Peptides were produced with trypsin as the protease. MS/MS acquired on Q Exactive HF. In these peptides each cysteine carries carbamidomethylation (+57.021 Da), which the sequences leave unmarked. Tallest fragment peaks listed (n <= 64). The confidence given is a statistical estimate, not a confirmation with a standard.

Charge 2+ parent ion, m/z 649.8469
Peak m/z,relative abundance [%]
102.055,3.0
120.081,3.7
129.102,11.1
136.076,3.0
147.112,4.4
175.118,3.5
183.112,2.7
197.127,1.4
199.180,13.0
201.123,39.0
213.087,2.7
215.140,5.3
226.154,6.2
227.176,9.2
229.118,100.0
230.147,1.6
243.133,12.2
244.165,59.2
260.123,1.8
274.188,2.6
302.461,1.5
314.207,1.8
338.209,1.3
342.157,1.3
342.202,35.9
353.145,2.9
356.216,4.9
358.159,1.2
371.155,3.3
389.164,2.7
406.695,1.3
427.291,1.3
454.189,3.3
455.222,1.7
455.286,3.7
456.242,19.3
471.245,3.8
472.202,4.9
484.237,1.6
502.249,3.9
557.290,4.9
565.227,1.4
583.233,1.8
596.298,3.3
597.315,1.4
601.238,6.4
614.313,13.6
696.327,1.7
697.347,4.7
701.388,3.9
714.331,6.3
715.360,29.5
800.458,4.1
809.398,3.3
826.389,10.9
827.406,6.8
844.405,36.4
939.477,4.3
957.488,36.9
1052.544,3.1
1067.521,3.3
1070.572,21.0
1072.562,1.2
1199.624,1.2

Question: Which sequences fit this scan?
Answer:
1. VEILETGTPDPK (confident)

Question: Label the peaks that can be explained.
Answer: E immonium 102.055 | y1-18 129.102 | y1 147.112 | internal IL-28 199.180 | a2 201.123 | internal PD 213.087 | internal EI-28 215.140 | y2-18 226.154 | internal IL 227.176 | b2 229.118 | internal EI 243.133 | y2 244.165 | internal TGT 260.123 | a3 314.207 | internal EIL-18 338.209 | b3 342.202 | internal EIL 356.216 | internal GTPD 371.155 | internal ETGT 389.164 | a4 427.291 | b4 455.286 | y4 456.242 | y5 557.290 | y6-18 596.298 | y6 614.313 | y7-18 697.347 | y7 715.360 | y8-18 826.389 | y8 844.405 | y9-18 939.477 | y9 957.488 | y10 1070.572 | y11 1199.624

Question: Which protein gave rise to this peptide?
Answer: Class II aldolase/adducin N-terminal domain-containing protein (A0A7M7QRK8), residues 487 to 498; it is shared, with other genes numbering 13.

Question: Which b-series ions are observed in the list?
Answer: b2, b3 and b4.

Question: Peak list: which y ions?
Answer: y1, y2, y4, y5, y6, y7, y8, y9, y10 and y11.